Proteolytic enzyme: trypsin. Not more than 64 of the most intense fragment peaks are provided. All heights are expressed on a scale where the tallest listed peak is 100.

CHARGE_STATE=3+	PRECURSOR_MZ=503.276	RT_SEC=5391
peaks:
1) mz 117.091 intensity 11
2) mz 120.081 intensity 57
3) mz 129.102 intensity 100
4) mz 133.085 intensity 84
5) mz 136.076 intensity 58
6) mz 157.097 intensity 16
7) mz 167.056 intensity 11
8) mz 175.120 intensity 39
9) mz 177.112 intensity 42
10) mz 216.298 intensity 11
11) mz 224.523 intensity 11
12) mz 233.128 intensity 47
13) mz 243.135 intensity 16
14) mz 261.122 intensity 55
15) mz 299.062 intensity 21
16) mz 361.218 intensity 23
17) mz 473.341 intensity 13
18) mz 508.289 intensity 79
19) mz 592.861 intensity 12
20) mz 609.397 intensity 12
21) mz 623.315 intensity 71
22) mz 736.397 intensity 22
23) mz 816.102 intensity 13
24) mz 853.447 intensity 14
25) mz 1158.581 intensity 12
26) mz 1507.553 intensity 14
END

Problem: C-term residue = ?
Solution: R (arginine).

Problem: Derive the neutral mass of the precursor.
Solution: By the relation M = (m/z − 1.00728) × 3, M is 1506.806 Da.

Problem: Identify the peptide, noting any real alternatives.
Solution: GVLEPYLLDFSVR
Chance of being right: 0.99

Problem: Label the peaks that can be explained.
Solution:
  129.102 a2
  508.289 y4
  623.315 y5
  136.076 imm. Y
  120.081 imm. F
  261.122 int(PY)
  233.128 int(PY-CO)
  175.120 y1
  361.218 y3
  736.397 y6
  243.135 int(LE)
  157.097 b2

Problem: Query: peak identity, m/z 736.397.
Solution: m/z 736.397 is identified as y6, representing the last 6 residues (LDFSVR), charge 1+.